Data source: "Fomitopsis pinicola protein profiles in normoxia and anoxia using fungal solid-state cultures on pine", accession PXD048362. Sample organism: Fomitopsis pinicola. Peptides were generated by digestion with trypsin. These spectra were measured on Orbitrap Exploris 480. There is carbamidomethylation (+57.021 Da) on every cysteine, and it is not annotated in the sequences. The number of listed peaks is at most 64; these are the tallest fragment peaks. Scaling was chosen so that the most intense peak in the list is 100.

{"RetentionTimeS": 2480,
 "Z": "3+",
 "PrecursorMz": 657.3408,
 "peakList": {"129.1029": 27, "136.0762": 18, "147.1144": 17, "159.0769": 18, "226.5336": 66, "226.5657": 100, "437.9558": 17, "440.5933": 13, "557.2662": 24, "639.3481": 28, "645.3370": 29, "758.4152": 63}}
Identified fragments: 645.3370 is y6 | 758.4152 is y7 | 639.3481 is y12++ | 557.2662 is b10++
ID: [-17.0265]-QTTEIHPVSHVIAENGVR
Confidence in the match: 0.60
Competing matches: none